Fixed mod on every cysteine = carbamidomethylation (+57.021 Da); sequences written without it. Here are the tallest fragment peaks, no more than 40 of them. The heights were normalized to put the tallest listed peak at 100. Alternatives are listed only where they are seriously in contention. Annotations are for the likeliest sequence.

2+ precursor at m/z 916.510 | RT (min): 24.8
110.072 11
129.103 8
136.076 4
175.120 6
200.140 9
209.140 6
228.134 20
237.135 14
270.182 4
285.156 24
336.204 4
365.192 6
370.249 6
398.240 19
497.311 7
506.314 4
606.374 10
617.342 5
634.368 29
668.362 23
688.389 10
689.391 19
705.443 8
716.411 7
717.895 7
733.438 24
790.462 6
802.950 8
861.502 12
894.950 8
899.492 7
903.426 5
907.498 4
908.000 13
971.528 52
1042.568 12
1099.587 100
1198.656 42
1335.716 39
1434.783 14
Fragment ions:
110.072  immonium H
175.120  y1
200.140  a2
209.140  internal VH-28
228.134  b2
237.135  internal VH
270.182  internal GIV
285.156  b3
336.204  internal VHV
365.192  internal HVGA
370.249  a4
398.240  b4
497.311  b5
606.374  a6
617.342  b6-17
634.368  b6
668.362  y14^2
705.443  a7
716.411  y7
717.895  y15^2
733.438  b7
790.462  b8
802.950  y17^2
861.502  b9
907.498  p-18^2
908.000  p-17^2
971.528  y10
1042.568  y11
1099.587  y12
1198.656  y13
1335.716  y14
1434.783  y15
Assignment: NIGIVHVGAPSAALNAATR - confident
Share of listed intensity explained: 89% | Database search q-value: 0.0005 | Neutral mass: 1831.005 Da

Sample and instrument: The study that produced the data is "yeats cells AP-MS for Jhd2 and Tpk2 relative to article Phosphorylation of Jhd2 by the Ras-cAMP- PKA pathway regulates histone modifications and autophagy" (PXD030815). The sample was prepared from Saccharomyces cerevisiae. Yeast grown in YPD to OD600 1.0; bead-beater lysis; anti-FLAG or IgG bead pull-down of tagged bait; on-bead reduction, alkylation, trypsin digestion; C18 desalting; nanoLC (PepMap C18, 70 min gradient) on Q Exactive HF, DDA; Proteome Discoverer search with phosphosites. Conditions of this sample: material: affinity-purified protein complexes from cell lysate; medium: YPD rich medium; time: grown to OD600 1.0; extract: anti-FLAG or IgG bead affinity purification, on-bead trypsin digest. Protein cleavage by trypsin. Precursors were fragmented using HCD; instrument: Q Exactive HF.